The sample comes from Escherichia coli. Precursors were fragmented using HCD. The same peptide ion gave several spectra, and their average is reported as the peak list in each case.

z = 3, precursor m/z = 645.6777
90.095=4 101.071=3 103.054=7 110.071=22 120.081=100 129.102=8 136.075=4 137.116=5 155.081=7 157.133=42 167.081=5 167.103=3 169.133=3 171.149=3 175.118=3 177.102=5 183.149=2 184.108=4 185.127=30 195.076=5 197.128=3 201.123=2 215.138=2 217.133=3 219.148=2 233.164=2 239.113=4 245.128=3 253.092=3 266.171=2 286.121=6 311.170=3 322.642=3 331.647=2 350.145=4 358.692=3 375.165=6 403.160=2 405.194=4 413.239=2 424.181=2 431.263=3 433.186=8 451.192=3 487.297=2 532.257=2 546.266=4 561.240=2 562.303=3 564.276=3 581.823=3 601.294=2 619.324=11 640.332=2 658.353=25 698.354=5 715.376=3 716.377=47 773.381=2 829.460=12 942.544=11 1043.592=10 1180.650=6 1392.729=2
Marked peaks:
- 120.081: imm(F)
- 716.377: y6
- 157.133: a2
- 185.127: b2
- 110.071: imm(H)
- 829.460: y7
- 619.324: y5
- 942.544: y8
- 1043.592: y9
- 433.186: internal PGMF
- 155.081: internal PG
- 286.121: internal PGM
- 1180.650: y10
- 350.145: internal PDH
- 239.113: internal HT
- 253.092: internal DH
- 358.692: y6++
- 217.133: internal FP-CO
- 562.303: y4
- 451.192: internal PDHT
- 245.128: internal FP
- 431.263: y3
- 581.823: y10-H2O++
- 197.128: internal TL-H2O
- 564.276: internal PDHTL
- 532.257: internal PGMFV
- 1392.729: y12
- 424.181: internal PNPD
- 561.240: internal PNPDH
- 215.138: internal TL
Matches:
- AIFPNPDHTLLPGMFVR(+10) (firm, 99%)
Formula: C84[13C]6H137N19[15N]4O22S
Theoretical neutral mass: 1934.0112 Da
Backbone bonds with an ion: 10 of 16
Protein: Multidrug efflux pump subunit AcrA (acrA, P0AE06)
Protein's organism: Escherichia coli
Residues whose order the peaks leave open: A1-I2, F3-N5, P6-D7, F15-R17